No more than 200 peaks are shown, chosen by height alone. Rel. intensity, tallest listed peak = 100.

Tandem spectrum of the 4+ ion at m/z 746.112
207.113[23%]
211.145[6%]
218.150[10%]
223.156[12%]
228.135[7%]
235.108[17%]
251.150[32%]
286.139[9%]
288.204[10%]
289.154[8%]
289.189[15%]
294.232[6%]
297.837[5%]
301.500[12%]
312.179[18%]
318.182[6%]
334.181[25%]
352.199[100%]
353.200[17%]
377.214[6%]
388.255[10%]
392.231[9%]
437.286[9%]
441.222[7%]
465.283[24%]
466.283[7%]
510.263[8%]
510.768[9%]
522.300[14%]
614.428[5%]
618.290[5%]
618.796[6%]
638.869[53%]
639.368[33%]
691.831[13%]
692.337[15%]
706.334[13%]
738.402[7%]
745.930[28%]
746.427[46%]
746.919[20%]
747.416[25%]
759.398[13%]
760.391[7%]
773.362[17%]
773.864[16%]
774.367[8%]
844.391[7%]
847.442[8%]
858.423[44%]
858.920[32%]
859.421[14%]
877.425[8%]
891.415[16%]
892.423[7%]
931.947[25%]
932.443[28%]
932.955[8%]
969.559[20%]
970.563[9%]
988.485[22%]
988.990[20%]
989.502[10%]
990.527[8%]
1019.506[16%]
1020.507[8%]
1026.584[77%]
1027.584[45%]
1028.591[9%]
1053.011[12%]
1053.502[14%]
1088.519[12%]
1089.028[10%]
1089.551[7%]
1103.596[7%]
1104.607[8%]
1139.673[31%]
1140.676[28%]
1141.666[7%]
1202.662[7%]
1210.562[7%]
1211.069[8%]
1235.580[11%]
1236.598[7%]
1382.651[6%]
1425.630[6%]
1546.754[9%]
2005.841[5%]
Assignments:
- 312.179: y2+
- 318.182: internal LFG
- 334.181: b3+
- 441.222: y3+
- 510.263: y8++
- 510.768: y8++ isotope
- 618.290: y10++
- 618.796: y10++ isotope
- 691.831: y11++
- 692.337: y11++ isotope
- 706.334: y5+
- 773.362: y12++
- 773.864: y12++ isotope
- 774.367: y12++ 2nd isotope
- 858.423: y14++
- 858.920: y14++ isotope
- 859.421: y14++ 2nd isotope
- 891.415: y7+
- 892.423: y7+ isotope
- 931.947: y15++
- 932.443: y15++ isotope
- 988.485: y16++
- 988.990: y16++ isotope
- 1019.506: y8+
- 1020.507: y8+ isotope
- 1053.011: y17++
- 1088.519: y18++
- 1089.028: y18++ isotope
- 1235.580: y10+
- 1382.651: y11+
Candidates, best first:
#1 VAYAGTGGEAELFGLYFTDKGQHQEHR 99%
Molecular formula: C133H193N37O42
Calculated mass: 2980.4104 Da
Share of listed intensity explained: 32%
Bonds covered: 14 of 26
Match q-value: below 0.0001
Order not fixed by the main ion series: V1-Y3, A4-E9, G14-L15, T18-D19, G21-Q22, H23-Q24, H26-R27

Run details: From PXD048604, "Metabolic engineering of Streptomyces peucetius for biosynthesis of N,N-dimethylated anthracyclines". Organism: Streptomyces peucetius subsp. caesius. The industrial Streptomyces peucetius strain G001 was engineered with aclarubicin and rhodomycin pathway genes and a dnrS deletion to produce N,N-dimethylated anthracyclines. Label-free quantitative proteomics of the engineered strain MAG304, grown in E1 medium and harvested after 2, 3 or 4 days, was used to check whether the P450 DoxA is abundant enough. The peptides result from digestion with trypsin. Spectra were recorded on Q Exactive HF using HCD fragmentation.